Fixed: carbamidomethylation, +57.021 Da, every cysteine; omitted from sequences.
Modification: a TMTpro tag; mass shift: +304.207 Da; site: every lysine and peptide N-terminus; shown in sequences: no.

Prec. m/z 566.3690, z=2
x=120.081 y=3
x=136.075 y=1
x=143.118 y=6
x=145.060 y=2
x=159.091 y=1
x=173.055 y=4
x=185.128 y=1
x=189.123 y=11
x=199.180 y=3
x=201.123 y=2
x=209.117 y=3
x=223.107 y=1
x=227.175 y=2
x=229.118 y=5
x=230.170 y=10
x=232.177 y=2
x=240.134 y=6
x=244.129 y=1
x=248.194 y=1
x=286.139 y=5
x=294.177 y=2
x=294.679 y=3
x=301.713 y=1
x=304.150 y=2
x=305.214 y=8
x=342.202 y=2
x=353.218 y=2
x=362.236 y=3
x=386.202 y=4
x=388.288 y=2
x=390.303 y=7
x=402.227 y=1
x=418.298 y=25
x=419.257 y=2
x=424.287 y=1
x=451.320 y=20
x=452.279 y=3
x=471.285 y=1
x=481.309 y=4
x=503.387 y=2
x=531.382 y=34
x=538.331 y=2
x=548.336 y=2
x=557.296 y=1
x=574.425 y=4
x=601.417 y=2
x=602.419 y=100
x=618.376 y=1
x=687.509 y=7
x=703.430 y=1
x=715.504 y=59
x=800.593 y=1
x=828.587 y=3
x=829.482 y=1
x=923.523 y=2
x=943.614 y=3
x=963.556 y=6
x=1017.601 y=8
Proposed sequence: LLALIN[+0.9840]GL
ID confidence: 99%
Mods: deamidation on N6; Error: -0.1 ppm; Share of listed intensity explained: 72%; Backbone bonds with an ion: 6 of 7; Source protein: DNA mismatch repair protein Msh6 (Msh6, P54276); Location: 1351-1358; Species: Mus musculus; Measured neutral mass: 1130.723 Da; Order not fixed by the main ion series: G7-L8
Ions assigned:
602.419: b3
715.504: b4
531.382: b2
418.298: b1
189.123: y2
305.214: tag ion
390.303: a1
687.509: a4
286.139: y3-H2O
229.118: internal-IN[+0.9840]
173.055: internal-N[+0.9840]G
574.425: a3
199.180: internal-LI-CO
828.587: b5
943.614: b6
145.060: internal-N[+0.9840]G-CO
304.150: y3
342.202: internal-LIN[+0.9840]
503.387: a2
201.123: internal-IN[+0.9840]-CO
227.175: internal-LI
800.593: a5
185.128: internal-LA

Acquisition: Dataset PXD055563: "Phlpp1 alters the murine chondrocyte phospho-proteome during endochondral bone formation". Sampled organism(s): Mus musculus. The sample: material: chondrocytes; extract: total protein (unenriched); fraction: 07. Peptides were generated by digestion with trypsin. MS/MS acquired on Orbitrap Fusion Lumos.